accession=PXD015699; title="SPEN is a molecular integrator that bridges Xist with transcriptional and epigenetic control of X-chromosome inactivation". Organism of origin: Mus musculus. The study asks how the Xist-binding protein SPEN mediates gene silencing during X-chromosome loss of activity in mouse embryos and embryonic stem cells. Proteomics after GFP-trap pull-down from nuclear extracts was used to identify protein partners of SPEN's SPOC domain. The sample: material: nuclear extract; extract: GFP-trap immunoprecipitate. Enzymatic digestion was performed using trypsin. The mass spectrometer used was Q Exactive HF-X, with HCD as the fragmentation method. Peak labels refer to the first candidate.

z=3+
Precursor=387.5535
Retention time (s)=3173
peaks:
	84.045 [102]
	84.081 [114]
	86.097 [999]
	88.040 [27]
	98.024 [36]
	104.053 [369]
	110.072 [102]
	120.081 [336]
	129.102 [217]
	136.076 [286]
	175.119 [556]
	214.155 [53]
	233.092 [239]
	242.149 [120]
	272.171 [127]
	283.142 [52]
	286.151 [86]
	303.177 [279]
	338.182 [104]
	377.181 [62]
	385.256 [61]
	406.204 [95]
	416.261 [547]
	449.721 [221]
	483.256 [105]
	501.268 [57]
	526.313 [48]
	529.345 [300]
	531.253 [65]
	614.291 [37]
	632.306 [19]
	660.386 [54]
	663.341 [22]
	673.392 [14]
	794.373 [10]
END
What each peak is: 84.045: imm. Q-NH3 | 86.097: imm. L/I | 104.053: imm. M | 175.119: y1+ | 214.155: a2+ | 242.149: b2+ | 286.151: y2-NH3+ | 303.177: y2+ | 416.261: y3+ | 483.256: b5-H2O+ | 501.268: b5+ | 529.345: y4+ | 614.291: b6-H2O+ | 632.306: b6+ | 660.386: y5+
Likeliest peptide: QLTSAMLLQR
Confidence in the match: confident
Matched intensity: 62%
Taxon: Mus musculus